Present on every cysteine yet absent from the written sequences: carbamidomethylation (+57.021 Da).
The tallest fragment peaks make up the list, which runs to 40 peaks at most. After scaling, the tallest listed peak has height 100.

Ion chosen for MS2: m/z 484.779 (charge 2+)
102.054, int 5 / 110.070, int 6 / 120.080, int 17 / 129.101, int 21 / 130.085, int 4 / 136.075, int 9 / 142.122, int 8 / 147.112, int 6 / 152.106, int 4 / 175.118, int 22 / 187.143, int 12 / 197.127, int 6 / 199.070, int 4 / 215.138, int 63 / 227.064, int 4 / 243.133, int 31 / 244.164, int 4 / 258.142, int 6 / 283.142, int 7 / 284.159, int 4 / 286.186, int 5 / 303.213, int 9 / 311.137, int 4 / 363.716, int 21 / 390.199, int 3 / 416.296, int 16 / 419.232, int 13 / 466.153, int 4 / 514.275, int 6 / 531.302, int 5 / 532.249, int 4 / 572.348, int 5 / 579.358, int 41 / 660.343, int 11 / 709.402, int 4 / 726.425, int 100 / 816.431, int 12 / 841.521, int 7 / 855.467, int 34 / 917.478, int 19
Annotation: E immonium at 102.054, F immonium at 120.080, Y immonium at 136.075, y1 at 175.118, a2 at 215.138, b2 at 243.133, internal-FY-CO at 283.142, y2-NH3 at 286.186, y2 at 303.213, internal-FY at 311.137, y5^2+ at 363.716, b3 at 390.199, y3 at 416.296, y6-H2O^2+ at 419.232, y4 at 579.358, y5-NH3 at 709.402, y5 at 726.425, y6 at 855.467
Ranking:
#1 LEFYLKR (0.99)
Mods: none
Monoisotopic mass: 967.5491 Da
Organism: Flavobacterium johnsoniae
Neutral mass: 967.543 Da

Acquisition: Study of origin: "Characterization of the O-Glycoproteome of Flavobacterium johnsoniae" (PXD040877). The sample was obtained from Flavobacterium johnsoniae UW101. Sample conditions: strain: UW101; material: soluble fraction; extract: SDS-PAGE gel bands, trypsin digest. The protease here was trypsin. Mass spectrometer used: Orbitrap Fusion Lumos.